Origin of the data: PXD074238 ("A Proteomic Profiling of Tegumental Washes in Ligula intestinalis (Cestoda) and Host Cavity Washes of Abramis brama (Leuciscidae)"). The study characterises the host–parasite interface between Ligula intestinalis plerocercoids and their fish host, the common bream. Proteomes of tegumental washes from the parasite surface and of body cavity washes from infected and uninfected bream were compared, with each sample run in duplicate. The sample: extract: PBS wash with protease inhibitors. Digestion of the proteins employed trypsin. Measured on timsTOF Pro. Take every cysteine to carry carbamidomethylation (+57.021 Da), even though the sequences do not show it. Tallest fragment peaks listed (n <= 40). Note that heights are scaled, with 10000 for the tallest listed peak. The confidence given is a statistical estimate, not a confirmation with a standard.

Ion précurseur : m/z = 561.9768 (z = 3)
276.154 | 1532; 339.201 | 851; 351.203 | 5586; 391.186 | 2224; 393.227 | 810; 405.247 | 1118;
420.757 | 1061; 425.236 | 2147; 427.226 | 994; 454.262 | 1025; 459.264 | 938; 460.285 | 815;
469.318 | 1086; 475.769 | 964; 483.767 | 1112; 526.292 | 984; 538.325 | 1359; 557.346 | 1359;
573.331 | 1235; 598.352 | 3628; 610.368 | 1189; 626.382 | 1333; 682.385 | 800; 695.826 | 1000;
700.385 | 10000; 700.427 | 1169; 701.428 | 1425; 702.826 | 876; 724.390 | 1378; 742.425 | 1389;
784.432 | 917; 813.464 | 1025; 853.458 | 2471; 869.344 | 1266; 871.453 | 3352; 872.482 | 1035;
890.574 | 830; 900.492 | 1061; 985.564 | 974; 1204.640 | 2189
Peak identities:
y2	276.154
y3	391.186
y6	700.385
y7	813.464
y8	900.492
b4	469.318
b5	598.352
b6	784.432
b7	871.453
y6-H2O	682.385
b3-NH3	339.201
b7-H2O	853.458
b7-H2O++	427.226
b8-H2O++	483.767
int PVID	425.236
Sequence: KNILEWSLPVIDEK
Reliability: 99%
PTMs: none | Error: -9.3 ppm | Explained intensity: 50% | Cleavages seen: 7 of 13 | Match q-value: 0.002 | Order not shown by the fragments: K1-L4, P9-I11, E13-K14